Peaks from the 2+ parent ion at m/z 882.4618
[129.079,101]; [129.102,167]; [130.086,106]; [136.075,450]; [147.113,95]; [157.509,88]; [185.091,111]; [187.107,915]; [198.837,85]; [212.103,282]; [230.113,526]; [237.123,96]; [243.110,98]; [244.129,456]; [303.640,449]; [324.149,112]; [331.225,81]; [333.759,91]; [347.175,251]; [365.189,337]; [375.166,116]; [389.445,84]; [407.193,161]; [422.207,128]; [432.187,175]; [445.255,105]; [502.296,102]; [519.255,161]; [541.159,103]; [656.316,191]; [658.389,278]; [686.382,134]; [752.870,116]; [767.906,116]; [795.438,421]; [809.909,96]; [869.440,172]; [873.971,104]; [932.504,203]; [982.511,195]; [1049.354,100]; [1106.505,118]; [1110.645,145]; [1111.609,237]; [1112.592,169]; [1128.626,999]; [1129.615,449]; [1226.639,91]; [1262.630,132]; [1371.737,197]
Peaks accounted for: 147.113 y1 +K, 502.296 y4 +NQL, 658.389 y6 +GV, 795.438 y7 +H, 932.504 y8 +H, 1128.626 y10 +PV, 1371.737 y12 +GK[Carboxymethyl], 686.382 y12++, 767.906 y13++ +Y, 230.113 b3 +GAT, 1262.630 b12, 752.870 b14++ +NQ, 129.102 y1-H2O, 130.086 y1-NH3, 1111.609 y10-NH3, 809.909 y14-NH3++, 212.103 b3-H2O, 375.166 b4-H2O, 432.187 b5-H2O, 243.110 internal NQ, 244.129 internal GK[Carboxymethyl], 407.193 internal YGK[Carboxymethyl], 136.075 imm(Y)
Top hit: GATYGK[Carboxymethyl]PVHHGVNQLK
Probability correct: 0.75
Observed mass: 1762.909 Da

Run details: Species listed for the study: Caenorhabditis elegans and Homo sapiens. The digesting enzyme was trypsin. Acquisition: HCD on Q Exactive HF.